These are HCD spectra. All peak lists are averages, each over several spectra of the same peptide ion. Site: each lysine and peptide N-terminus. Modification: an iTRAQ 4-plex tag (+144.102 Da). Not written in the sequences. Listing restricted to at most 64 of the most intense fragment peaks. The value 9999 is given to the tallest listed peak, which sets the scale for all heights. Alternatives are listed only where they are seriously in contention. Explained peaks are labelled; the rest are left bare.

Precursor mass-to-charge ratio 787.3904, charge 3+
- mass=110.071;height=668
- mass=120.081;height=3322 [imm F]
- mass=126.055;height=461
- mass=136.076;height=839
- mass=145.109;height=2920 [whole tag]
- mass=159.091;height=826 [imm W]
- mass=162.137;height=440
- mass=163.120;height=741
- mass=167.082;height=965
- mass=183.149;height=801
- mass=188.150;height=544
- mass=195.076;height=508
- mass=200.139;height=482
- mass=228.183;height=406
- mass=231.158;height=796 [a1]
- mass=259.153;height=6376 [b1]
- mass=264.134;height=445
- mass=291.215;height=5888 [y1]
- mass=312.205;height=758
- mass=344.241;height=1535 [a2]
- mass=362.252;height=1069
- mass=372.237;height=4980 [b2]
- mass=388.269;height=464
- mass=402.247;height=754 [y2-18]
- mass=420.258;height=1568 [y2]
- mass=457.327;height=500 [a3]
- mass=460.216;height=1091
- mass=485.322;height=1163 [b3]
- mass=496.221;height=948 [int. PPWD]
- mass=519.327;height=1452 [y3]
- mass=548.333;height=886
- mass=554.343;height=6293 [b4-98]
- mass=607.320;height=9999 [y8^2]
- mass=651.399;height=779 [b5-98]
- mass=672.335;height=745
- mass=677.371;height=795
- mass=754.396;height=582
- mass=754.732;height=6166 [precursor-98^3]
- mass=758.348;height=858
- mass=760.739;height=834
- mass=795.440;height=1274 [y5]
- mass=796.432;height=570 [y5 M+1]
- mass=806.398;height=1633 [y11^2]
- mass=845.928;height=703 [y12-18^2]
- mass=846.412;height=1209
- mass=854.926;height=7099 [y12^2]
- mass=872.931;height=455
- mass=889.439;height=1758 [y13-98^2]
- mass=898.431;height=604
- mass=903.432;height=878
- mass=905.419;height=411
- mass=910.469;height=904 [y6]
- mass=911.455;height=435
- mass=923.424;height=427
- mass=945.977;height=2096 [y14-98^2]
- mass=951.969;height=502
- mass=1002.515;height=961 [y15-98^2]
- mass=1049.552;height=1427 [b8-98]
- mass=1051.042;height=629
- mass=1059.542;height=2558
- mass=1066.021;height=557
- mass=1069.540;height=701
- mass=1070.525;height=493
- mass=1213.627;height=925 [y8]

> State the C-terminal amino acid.
Lysine [K].

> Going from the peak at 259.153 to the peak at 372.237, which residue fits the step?
Here the gap is 113.084, a match for leucine or isoleucine (L/I) with its residue mass of 113.084.

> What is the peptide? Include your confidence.
NIIS[Phospho]PPWDFRDFEVEK 0.99

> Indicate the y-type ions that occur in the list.
y1, y2, y3, y5, y6, y8, y11 and y12.

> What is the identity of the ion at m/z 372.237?
m/z 372.237 is b2: the first 2 residues (NI), charge 1+.